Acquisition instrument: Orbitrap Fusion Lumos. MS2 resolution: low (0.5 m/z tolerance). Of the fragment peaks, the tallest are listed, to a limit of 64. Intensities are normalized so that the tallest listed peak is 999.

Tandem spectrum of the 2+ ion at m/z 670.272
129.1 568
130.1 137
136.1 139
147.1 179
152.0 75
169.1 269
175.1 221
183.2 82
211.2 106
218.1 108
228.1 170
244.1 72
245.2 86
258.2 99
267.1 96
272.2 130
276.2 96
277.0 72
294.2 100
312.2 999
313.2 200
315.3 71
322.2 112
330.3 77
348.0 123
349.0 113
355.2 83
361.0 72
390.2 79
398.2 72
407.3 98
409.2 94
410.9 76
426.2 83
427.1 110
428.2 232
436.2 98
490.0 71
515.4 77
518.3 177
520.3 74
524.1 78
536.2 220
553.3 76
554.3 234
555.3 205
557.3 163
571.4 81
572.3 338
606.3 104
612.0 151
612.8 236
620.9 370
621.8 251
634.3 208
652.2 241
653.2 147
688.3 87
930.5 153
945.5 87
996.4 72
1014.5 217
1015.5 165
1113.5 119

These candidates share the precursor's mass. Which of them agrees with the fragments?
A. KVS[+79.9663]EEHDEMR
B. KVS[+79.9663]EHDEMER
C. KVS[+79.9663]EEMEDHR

Choose C, KVS[+79.9663]EEMEDHR.

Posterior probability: 99%
Ion assignments: y1 (175.1), b2-NH3 (211.2), b2 (228.1), y2-H2O (294.2), y2 (312.2), b4-H3PO4 (426.2), y3 (427.1), b4 (524.1), y9++ (606.3), precursor-H3PO4++ (620.9), b8-H3PO4 (930.5), y7 (945.5), y8-H3PO4 (1014.5), y8-H3PO4 M+1 (1015.5), y9-H3PO4 (1113.5)